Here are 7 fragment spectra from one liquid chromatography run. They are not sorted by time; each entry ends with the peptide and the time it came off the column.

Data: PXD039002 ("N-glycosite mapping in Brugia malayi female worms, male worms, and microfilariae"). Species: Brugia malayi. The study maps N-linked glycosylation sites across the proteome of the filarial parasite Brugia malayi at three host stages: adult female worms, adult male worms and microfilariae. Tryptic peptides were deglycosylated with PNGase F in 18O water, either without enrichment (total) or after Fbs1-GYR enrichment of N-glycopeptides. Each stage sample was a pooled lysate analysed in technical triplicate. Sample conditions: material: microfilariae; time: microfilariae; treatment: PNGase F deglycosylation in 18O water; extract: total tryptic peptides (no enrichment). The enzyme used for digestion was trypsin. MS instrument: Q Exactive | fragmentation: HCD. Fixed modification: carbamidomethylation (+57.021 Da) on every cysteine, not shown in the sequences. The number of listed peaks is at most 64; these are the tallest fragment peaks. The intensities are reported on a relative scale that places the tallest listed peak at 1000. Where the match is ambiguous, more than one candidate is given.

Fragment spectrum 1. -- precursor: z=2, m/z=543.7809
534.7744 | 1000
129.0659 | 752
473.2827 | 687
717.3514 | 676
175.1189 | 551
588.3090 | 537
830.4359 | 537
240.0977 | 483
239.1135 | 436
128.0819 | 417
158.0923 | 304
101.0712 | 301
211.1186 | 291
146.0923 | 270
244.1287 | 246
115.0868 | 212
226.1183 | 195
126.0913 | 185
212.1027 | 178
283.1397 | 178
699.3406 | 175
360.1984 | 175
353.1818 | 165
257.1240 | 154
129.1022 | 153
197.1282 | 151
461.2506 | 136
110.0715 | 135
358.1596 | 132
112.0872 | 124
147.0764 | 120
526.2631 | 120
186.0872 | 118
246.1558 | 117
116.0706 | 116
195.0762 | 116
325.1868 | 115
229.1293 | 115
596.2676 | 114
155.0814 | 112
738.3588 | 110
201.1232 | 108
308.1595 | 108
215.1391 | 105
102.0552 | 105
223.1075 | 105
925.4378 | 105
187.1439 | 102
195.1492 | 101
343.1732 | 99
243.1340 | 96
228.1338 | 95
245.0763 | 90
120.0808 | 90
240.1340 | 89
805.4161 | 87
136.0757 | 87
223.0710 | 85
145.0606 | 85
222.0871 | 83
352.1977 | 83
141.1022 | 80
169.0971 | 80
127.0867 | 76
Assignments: 101.07 [a1+]; 102.06 [imm(E)]; 112.09 [imm(R-NH3)]; 158.09 [y1-NH3+]; 175.12 [y1+]; 186.09 [internal-NA]; 215.14 [internal-IE-CO]; 228.13 [internal-LN]; 229.13 [a2+]; 239.11 [b2-H2O+]; 240.10 [b2-NH3+]; 243.13 [internal-IE]; 245.08 [internal-ED]; 246.16 [y2+]; 257.12 [b2+]; 343.17 [y3-NH3+]; 352.20 [b3-H2O+]; 353.18 [b3-NH3+]; 358.16 [internal-IED]; 360.20 [y3+]; 473.28 [y4+]; 534.77 [precursor-H2O++]; 588.31 [y5+]; 596.27 [b5-H2O+]; 699.34 [y6-H2O+]; 717.35 [y6+]; 830.44 [y7+]
Rank 1: QQIEDLNAR
Match confidence: secure, 99%
Alternative assignments: none
RT (min): 32.3

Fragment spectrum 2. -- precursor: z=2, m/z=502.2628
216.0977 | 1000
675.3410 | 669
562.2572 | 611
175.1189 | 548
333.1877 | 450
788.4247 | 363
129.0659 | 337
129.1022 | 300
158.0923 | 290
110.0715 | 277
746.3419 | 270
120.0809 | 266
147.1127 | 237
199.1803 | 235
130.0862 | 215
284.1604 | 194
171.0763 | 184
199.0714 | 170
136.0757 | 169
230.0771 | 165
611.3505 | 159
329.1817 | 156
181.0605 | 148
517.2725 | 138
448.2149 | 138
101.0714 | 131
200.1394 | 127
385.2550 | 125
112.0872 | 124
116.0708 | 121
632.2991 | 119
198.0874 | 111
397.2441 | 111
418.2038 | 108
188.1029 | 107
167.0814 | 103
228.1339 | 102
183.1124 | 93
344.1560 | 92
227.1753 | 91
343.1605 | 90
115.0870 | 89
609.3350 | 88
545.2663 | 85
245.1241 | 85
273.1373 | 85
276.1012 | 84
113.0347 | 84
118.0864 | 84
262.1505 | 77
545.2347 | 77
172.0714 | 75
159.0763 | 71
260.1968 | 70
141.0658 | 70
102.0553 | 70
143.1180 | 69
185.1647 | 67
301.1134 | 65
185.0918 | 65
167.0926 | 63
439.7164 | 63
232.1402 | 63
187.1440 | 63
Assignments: 112.09 [imm(R-NH3)]; 141.07 [internal-AS-H2O]; 158.09 [y1-NH3+]; 159.08 [internal-AS]; 175.12 [y1+]; 188.10 [a2+]; 198.09 [b2-H2O+]; 199.07 [b2-NH3+]; 199.18 [internal-II-CO]; 200.14 [internal-NI-CO]; 216.10 [b2+]; 227.18 [internal-II]; 228.13 [internal-NI]; 230.08 [internal-ND]; 245.12 [y2-NH3+]; 262.15 [y2+]; 301.11 [internal-NDA]; 329.18 [b3+]; 333.19 [y3+]; 343.16 [internal-IND]; 448.21 [y4+]; 545.23 [y5-NH3+]; 562.26 [y5+]; 675.34 [y6+]; 788.42 [y7+]
Rank 1: TNIINDASR
Match confidence: secure, 99%
Alternative assignments: none
RT (min): 30.5

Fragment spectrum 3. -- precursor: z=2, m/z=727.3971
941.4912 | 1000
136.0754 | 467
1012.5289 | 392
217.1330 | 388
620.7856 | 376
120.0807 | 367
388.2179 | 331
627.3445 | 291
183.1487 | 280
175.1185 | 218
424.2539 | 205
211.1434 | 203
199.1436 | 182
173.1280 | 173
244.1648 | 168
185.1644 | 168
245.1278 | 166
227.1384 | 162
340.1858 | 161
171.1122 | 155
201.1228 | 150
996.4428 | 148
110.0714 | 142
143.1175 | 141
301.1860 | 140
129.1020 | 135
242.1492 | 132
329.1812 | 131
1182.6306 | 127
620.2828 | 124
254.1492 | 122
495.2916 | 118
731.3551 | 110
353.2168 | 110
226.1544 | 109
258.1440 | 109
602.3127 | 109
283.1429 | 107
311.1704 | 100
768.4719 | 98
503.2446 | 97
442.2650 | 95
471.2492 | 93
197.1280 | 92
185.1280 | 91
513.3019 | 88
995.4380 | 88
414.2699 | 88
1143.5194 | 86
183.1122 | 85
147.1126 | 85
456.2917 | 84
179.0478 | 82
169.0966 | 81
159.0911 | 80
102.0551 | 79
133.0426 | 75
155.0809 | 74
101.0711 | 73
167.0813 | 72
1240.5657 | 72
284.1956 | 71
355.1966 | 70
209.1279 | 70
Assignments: 102.06 [imm(E)]; 129.10 [y1-H2O+]; 147.11 [y1+]; 226.15 [y2-H2O+]; 227.14 [y2-NH3+]; 242.15 [internal-GLA]; 244.16 [y2+]; 254.15 [b3-H2O+]; 258.14 [internal-SLG]; 284.20 [internal-LGL]; 301.19 [y3+]; 311.17 [b4-H2O+]; 329.18 [b4+]; 340.19 [internal-PLE]; 388.22 [y4+]; 414.27 [a5+]; 424.25 [b5-H2O+]; 442.27 [b5+]; 471.25 [y9++]; 495.29 [b6-H2O+]; 503.24 [y5+]; 513.30 [b6+]; 602.31 [y6+]; 731.36 [y7+]; 941.49 [y9+]; 1012.53 [y10+]; 1182.63 [y12+]
Rank 1: ASLGLAPLEVDSGPK
Match confidence: secure, 99%
Alternative assignments: none
RT (min): 75.4

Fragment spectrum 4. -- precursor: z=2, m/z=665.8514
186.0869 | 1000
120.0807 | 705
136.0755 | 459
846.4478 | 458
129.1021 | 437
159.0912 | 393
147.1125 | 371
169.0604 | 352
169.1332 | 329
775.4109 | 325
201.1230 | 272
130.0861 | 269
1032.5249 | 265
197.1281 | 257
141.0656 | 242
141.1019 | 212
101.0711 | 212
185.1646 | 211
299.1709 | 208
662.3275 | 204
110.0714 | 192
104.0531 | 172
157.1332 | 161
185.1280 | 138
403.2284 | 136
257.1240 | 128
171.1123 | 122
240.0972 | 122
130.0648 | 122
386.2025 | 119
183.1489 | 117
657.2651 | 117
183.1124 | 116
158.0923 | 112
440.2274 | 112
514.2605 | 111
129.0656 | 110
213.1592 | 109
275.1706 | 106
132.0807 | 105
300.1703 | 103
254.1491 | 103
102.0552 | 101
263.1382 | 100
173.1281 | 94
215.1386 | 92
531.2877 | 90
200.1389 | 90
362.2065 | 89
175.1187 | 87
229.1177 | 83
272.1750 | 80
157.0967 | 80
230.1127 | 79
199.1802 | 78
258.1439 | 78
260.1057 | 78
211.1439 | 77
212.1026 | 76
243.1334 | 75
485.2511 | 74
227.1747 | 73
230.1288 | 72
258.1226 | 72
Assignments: 101.07 [imm(Q)]; 104.05 [imm(M)]; 129.07 [internal-GA]; 129.10 [y1-H2O+]; 130.09 [y1-NH3+]; 147.11 [y1+]; 157.13 [internal-AL-CO]; 158.09 [a2+]; 159.09 [imm(W)]; 169.06 [b2-NH3+]; 185.13 [internal-AL]; 186.09 [b2+]; 200.14 [y2-H2O+]; 201.12 [y2-NH3+]; 230.13 [internal-WA-CO]; 257.12 [internal-QQ]; 258.12 [internal-WA]; 258.14 [y3-NH3+]; 260.11 [internal-MQ]; 272.18 [internal-LW-CO]; 275.17 [y3+]; 299.17 [b3+]; 300.17 [internal-LW]; 386.20 [y4-NH3+]; 403.23 [y4+]; 485.25 [b4+]; 514.26 [y5-NH3+]; 531.29 [y5+]; 662.33 [y6+]; 775.41 [y7+]; 846.45 [y8+]; 1032.52 [y9+]
Rank 1: ANLWALMQQGAK
Match confidence: secure, 99%
Alternative assignments: none
RT (min): 96.1

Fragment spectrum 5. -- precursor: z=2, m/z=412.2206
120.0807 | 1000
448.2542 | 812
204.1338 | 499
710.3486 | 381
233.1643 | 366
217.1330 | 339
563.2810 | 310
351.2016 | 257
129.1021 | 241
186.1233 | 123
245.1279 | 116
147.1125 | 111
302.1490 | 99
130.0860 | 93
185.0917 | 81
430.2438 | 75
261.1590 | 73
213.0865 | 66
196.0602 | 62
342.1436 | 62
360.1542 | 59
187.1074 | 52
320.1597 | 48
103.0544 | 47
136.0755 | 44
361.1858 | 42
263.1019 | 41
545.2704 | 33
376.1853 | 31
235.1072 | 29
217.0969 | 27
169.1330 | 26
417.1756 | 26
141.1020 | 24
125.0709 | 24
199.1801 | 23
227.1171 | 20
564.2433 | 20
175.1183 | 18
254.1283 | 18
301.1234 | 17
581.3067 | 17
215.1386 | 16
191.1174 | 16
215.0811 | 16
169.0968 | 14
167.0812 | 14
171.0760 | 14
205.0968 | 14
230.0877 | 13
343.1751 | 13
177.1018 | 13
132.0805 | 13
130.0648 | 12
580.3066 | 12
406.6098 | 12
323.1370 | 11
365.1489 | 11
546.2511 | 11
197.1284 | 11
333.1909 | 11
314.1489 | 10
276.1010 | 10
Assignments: 120.08 [imm(F)]; 129.10 [y1-H2O+]; 130.09 [y1-NH3+]; 147.11 [y1+]; 177.10 [internal-FG-CO]; 185.09 [internal-DP-CO]; 186.12 [y2-H2O+]; 187.11 [y2-NH3+]; 204.13 [y2+]; 205.10 [internal-FG]; 213.09 [internal-DP]; 217.13 [internal-PF-CO]; 233.16 [a2+]; 235.11 [internal-FD-CO]; 245.13 [internal-PF]; 261.16 [b2+]; 263.10 [internal-FD]; 302.15 [internal-PFG]; 333.19 [y3-H2O+]; 351.20 [y3+]; 360.15 [internal-FDP]; 376.19 [b3+]; 417.18 [internal-DPFG]; 430.24 [y4-H2O+]; 448.25 [y4+]; 545.27 [y5-H2O+]; 546.25 [y5-NH3+]; 563.28 [y5+]; 710.35 [y6+]
Rank 1: IFDPFGK
Match confidence: secure, 99%
Alternative assignments: none
RT (min): 67.6

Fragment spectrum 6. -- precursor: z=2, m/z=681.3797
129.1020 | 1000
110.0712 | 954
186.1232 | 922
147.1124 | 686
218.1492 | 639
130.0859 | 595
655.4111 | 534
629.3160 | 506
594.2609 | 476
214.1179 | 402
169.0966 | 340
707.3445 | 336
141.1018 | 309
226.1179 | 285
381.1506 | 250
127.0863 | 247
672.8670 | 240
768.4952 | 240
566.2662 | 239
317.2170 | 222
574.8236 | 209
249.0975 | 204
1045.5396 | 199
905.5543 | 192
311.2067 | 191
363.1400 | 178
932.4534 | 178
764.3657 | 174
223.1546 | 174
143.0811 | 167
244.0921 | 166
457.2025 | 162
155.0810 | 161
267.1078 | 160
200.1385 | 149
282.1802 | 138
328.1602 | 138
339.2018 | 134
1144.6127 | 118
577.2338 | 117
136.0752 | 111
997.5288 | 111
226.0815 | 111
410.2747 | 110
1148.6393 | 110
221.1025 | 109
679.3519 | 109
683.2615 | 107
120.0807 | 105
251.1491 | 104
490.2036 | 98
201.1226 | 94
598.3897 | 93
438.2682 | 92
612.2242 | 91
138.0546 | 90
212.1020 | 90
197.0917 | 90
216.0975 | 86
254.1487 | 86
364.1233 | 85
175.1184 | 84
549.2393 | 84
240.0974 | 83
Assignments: 110.07 [imm(H)]; 127.09 [internal-GP-CO]; 129.10 [y1-H2O+]; 130.09 [y1-NH3+]; 141.10 [internal-PA-CO]; 147.11 [y1+]; 155.08 [internal-GP]; 169.10 [internal-PA]; 186.12 [a2+]; 197.09 [b2-NH3+]; 200.14 [y2-H2O+]; 201.12 [y2-NH3+]; 214.12 [b2+]; 216.10 [internal-NE-CO]; 218.15 [y2+]; 223.15 [internal-HI-CO]; 226.08 [internal-NE-H2O]; 226.12 [internal-GPA]; 244.09 [internal-NE]; 249.10 [internal-EH-H2O]; 251.15 [internal-HI]; 267.11 [internal-EH]; 282.18 [internal-PAL]; 317.22 [y3+]; 328.16 [b3+]; 339.20 [internal-IGPA]; 363.14 [internal-NEH-H2O]; 381.15 [internal-NEH]; 457.20 [b4+]; 566.27 [a5+]; 574.82 [y11++]; 577.23 [b5-NH3+]; 594.26 [b5+]; 598.39 [y6+]; 655.41 [y7+]; 672.87 [precursor-NH3++]; 679.35 [a6+]; 707.34 [b6+]; 764.37 [b7+]; 768.50 [y8+]; 905.55 [y9+]; 932.45 [b9+]; 1045.54 [b10+]; 1144.61 [b11+]; 1148.64 [y11+]
Rank 1: NVNEHIGPALVAK
Match confidence: secure, 99%
Alternative assignments: none
RT (min): 42.2

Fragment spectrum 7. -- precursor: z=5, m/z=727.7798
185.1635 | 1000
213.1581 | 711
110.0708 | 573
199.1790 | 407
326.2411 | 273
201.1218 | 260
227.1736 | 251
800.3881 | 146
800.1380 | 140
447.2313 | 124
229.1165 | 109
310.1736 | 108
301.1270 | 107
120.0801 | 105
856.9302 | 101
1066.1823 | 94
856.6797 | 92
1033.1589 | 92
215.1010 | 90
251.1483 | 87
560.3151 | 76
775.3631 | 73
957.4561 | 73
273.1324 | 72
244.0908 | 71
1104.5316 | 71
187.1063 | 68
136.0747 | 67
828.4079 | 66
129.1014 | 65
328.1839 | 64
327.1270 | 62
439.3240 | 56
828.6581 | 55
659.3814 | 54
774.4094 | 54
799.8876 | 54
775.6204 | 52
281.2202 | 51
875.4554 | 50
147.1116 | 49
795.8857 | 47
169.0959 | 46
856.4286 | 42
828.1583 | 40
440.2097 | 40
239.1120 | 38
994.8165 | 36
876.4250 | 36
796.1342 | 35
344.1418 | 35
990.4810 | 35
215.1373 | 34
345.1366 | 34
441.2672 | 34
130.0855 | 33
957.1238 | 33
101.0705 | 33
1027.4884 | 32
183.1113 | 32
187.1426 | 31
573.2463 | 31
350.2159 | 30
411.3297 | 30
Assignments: 101.07 [imm(Q)]; 110.07 [imm(H)]; 120.08 [imm(F)]; 129.10 [y1-H2O+]; 130.09 [y1-NH3+]; 136.07 [imm(Y)]; 147.11 [y1+]; 185.16 [a2+]; 187.11 [internal-VD-CO]; 187.14 [internal-TL-CO]; 199.18 [internal-LL-CO]; 201.12 [internal-DL-CO]; 213.16 [b2+]; 215.10 [internal-VD]; 215.14 [internal-TL]; 227.17 [internal-LL]; 229.12 [internal-DL]; 239.11 [internal-HT]; 244.09 [internal-DQ]; 251.15 [internal-IH]; 273.13 [internal-HY-CO]; 301.13 [internal-HY]; 310.17 [y2+]; 326.24 [b3+]; 327.13 [internal-DQT-H2O]; 328.18 [internal-LVD]; 344.14 [internal-DLD]; 345.14 [internal-DQT]; 350.22 [internal-VLH]; 411.33 [a4+]; 439.32 [b4+]; 441.27 [internal-LLVD]; 447.23 [y3+]; 560.32 [y4+]; 659.38 [y5+]; 774.41 [y6+]; 875.46 [y7+]; 957.12 [y24+++]; 957.46 [y24+++ 13C]; 990.48 [y8+]; 994.82 [y25+++]; 1033.16 [y26+++]; 1066.18 [y27+++]; 1104.53 [y9+]
Rank 1: LVLLVDLDQTLIHTTNHTFNLENDTDVLHYK
Match confidence: secure, 99%
Alternative assignments: none
RT (min): 160.5